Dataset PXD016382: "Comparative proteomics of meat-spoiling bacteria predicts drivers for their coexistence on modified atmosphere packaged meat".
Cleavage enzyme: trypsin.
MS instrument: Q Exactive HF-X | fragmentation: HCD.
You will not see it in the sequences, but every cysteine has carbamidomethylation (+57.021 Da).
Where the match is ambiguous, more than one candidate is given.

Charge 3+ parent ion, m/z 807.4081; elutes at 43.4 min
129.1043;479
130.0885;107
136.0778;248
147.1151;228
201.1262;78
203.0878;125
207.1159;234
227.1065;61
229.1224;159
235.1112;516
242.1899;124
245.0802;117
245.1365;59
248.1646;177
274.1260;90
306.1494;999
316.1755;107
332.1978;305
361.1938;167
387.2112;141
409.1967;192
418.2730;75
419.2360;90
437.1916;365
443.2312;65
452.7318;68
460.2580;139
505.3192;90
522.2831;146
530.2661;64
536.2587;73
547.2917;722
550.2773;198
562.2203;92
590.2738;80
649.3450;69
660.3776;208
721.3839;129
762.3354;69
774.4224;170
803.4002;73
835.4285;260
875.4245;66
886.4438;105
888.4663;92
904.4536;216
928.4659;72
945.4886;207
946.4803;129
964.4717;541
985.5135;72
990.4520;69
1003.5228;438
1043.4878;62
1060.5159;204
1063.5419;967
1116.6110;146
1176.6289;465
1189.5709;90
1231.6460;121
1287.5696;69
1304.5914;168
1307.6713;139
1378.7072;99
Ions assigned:
129.10  y(1)-H2O
130.09  y(1)-NH3
136.08  imm(Y)
147.12  y(1)
242.19  b(2)
332.20  y(3)
443.23  y(4)-NH3
452.73  b(8)++
460.26  y(4)
530.27  y(5)-NH3
547.29  y(5)
562.22  internal-PEGYD
660.38  y(6)
774.42  y(7)
803.40  b(7)
886.44  b(8)-H2O
888.47  y(8)
904.45  b(8)
928.47  y(9)-NH3
945.49  y(9)
985.51  b(9)-H2O
1003.52  b(9)
1043.49  y(10)-NH3
1060.52  y(10)
1116.61  b(10)
1189.57  y(11)
1231.65  b(11)
1287.57  y(12)-NH3
1304.59  y(12)
Candidate: KLPEGYDTVLDEDGNNISQGQK (confidence 90%)
Modified residues: none
Formula: C102H162N28O40
Calculated mass: 2419.1503 Da
Error: +21.5 ppm
Measured neutral mass: 2419.202 Da
Another precursor seems to contribute: YAAMIVENSESGITK, 2+, precursor 806.91. Ions: b(2) 235.11, y(2) 248.16, b(3) 306.15, y(4) 418.27, b(4) 437.19, b(5) 550.28, b(6) 649.35, y(7) 721.38, y(8) 835.43, y(9) 964.47, y(10) 1063.54, y(11) 1176.63, y(12) 1307.67, y(13) 1378.71